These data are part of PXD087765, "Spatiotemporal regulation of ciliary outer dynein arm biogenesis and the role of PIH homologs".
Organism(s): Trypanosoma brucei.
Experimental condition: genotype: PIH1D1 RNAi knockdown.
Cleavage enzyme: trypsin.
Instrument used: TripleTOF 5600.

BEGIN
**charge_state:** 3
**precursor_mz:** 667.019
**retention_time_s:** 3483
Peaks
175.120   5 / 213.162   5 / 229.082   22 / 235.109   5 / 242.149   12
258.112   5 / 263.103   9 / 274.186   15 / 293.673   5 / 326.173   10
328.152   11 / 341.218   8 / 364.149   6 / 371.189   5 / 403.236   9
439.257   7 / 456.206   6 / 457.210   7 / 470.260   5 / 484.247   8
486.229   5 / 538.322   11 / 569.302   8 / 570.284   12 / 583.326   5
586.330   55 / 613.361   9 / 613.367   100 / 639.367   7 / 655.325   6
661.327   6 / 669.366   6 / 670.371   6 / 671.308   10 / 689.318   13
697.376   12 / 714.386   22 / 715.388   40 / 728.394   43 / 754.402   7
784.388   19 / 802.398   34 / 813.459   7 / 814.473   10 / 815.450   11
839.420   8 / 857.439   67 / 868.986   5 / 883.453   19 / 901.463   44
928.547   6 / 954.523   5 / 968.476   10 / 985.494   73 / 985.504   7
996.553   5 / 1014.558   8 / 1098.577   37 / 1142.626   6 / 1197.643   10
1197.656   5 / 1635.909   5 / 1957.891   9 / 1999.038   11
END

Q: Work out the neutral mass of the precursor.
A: 1998.035 Da, calculated as (m/z − 1.00728) × 3.

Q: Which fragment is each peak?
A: y1 (175.120) | y2 (274.186) | y3 (403.236) | y5 (613.367) | y6 (728.394) | y7 (857.439) | y8 (985.494) | y9 (1098.577) | y10 (1197.643) | y14 (1635.909) | y15 2+ (868.986) | b2 (263.103) | b3 (364.149) | b6 (689.318) | b7 (802.398) | b8 (901.463) | b9 (1014.558) | b10 (1142.626) | y7-H2O (839.420) | y8-NH3 (968.476) | y8-H2O 2+ (484.247) | b6-H2O (671.308) | b7-H2O (784.388) | b8-H2O (883.453) | b9-H2O (996.553) | a2 (235.109) | precursor-NH3 3+ (661.327) | precursor (1999.038) | int LV (213.162) | int LQ (242.149) | int QE (258.112) | int PDL (326.173) | int VLQ (341.218) | int LQE (371.189) | int PDLL (439.257) | int VLQE (470.260) | int PDLLV (538.322)

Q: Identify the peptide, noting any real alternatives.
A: FDTPDLLVLQEDPLEVR
Confidence: confident

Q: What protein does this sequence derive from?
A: C2 domain-containing protein (Tb11.02.1630, Q386A0), residues 56 to 72.

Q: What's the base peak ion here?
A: You are looking at y5 at m/z 613.367, which corresponds to the last 5 residues (PLEVR), charge 1+.